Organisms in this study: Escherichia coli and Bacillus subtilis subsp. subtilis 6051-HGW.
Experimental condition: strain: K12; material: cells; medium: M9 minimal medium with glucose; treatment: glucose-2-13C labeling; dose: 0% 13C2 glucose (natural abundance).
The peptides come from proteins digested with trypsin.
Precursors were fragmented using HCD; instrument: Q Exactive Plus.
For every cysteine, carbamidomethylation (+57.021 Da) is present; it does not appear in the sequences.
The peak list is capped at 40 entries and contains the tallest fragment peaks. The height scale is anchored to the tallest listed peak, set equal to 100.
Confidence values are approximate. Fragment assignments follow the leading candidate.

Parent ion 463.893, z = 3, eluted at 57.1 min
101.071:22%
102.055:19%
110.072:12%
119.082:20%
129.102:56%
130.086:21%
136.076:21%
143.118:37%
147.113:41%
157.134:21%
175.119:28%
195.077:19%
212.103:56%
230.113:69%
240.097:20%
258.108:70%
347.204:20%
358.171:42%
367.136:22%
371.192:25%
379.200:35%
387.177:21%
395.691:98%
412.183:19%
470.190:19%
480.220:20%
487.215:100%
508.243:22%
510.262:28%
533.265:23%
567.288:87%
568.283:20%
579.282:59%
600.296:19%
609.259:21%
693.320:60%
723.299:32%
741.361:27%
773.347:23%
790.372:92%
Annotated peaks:
147.113: y1 +K
379.200: y3 +TM
508.243: y4 +E
579.282: y5 +A
693.320: y6 +N
790.372: y7 +P
395.691: y7^2
230.113: b2 +TQ
358.171: b3 +Q
487.215: b4 +E
600.296: b5 +I
129.102: y1-H2O
130.086: y1-NH3
773.347: y7-NH3
387.177: y7-NH3^2
212.103: b2-H2O
470.190: b4-NH3
240.097: int(QE-H2O)
258.108: int(QE)
371.192: int(QEI)
412.183: int(PNAE)
101.071: imm. Q
102.055: imm. E
Potential peptides: {"TQQEIPNAETMK": "almost certain"}
Modifications: none
Formula: C57H96N16O22S
Monoisotopic mass: 1388.6606 Da
Bonds covered: 9 of 11
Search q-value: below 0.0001
From protein: Uridine phosphorylase (udp, P12758)
Residues: 224-235
Measured neutral mass: 1388.657 Da
Order not fixed by the main ion series: T1-Q2, T10-M11